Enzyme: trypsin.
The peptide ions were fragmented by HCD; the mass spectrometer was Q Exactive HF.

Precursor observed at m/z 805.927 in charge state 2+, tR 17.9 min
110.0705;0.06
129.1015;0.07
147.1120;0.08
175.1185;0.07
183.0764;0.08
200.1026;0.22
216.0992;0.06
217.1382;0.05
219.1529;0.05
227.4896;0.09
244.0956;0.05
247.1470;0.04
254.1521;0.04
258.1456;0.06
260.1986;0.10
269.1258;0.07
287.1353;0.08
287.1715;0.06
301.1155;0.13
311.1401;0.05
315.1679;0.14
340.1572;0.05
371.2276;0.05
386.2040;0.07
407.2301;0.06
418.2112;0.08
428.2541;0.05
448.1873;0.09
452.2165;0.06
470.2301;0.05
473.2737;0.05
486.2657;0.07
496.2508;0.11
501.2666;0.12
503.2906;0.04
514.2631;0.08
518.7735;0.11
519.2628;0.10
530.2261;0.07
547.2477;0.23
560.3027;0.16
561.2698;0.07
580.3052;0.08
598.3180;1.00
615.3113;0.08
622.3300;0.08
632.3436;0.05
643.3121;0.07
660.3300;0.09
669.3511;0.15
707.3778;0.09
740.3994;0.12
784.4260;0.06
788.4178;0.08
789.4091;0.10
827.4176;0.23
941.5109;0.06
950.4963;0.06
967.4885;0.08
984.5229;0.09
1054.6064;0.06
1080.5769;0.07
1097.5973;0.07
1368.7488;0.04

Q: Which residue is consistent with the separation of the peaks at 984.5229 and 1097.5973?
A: Here the gap is 113.0744, a match for leucine or isoleucine (L/I) with its residue mass of 113.0841.

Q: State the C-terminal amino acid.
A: That is lysine (K).

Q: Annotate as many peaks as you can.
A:
129.10	y1-H2O
147.11	y1
183.08	b2-NH3
200.10	b2
216.10	int(QS)
258.15	y2-H2O
269.13	b3-H2O
287.14	b3
315.17	int(SAGV)
340.16	b4-H2O
386.20	y3-H2O
452.22	int(PPQE)
486.27	a6
496.25	b6-H2O
501.27	y4
514.26	b6
580.31	y5-H2O
598.32	y5
669.35	y6
740.40	y7
784.43	b8
827.42	y8
967.49	y9-NH3
984.52	y9
1080.58	y10-NH3
1097.60	y10

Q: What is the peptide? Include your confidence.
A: {"AQSAGVIR(+0.98)SAAPPQEK": "90%"}

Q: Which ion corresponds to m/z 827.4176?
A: Ion y8 is the peak at m/z 827.4176: the last 8 residues (SAAPPQEK), charge 1+.

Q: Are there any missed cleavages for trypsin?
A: There are none.

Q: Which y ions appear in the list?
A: y1, y4, y5, y6, y7, y8, y9 and y10.

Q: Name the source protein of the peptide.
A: Calpastatin (Q9XSX1), residues 333 to 348 (other genes whose proteins hold it: 1).